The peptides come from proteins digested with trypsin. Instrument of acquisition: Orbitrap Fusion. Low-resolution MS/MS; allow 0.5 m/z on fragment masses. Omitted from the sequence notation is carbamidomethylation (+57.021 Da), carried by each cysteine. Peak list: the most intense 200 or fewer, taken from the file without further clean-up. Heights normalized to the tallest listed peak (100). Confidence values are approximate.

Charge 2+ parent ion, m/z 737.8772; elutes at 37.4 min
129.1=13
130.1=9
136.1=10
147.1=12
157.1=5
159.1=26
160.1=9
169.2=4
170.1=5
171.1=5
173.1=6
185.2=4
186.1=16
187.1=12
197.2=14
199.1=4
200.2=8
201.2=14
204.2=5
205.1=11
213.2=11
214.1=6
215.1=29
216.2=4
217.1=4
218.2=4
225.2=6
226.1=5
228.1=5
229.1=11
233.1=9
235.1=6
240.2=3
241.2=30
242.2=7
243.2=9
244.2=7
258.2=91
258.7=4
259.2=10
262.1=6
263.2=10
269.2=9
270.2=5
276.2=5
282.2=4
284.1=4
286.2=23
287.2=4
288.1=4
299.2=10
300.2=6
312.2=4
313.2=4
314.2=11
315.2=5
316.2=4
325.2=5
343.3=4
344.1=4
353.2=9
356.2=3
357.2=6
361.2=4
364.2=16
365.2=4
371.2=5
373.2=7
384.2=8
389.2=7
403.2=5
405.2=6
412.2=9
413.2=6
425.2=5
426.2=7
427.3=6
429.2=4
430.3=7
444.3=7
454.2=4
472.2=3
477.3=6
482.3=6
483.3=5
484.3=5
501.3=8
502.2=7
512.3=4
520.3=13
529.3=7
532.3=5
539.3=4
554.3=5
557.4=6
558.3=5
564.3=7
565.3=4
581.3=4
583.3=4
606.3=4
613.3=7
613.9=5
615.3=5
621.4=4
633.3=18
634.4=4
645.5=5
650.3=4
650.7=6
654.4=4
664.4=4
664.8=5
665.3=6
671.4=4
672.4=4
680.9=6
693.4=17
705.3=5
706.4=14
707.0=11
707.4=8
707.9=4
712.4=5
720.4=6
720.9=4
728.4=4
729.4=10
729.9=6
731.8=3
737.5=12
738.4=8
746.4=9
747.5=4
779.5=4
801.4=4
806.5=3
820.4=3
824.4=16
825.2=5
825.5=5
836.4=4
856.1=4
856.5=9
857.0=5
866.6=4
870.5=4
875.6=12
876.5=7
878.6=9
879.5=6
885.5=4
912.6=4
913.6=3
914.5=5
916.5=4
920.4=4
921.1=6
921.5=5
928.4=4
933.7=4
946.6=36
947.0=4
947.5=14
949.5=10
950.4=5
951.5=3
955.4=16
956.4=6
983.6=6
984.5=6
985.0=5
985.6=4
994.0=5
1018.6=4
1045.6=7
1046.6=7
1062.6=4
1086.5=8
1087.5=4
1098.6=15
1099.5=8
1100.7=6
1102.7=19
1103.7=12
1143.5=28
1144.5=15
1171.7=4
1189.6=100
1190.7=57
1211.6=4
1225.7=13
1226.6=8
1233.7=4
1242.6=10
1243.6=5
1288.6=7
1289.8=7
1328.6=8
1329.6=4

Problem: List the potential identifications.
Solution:
#1 WVSGVAEILDEEK, probability 99%

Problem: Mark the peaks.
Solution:
1189.6: y11
258.2: a2
1190.7: y11 13C
946.6: y8
286.2: b2
1102.7: y10
633.3: y5
955.4: b9
824.4: b8-H2O
129.1: y1-H2O
520.3: y4
875.6: y7
1103.7: y10 13C
147.1: y1
746.4: y6
412.2: b4-H2O
1328.6: b12
501.3: a5
876.5: y7 13C
430.3: b4
1045.6: y9
529.3: b5
373.2: b3
956.4: b9 13C
405.2: y3
615.3: y5-H2O
276.2: y2
747.5: y6 13C
728.4: y6-H2O
634.4: y5 13C
1329.6: b12 13C

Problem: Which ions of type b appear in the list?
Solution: b2, b3, b4, b5, b9 and b12.

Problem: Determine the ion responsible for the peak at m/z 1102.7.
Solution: m/z 1102.7 represents y10, namely the last 10 residues (GVAEILDEEK), charge 1+.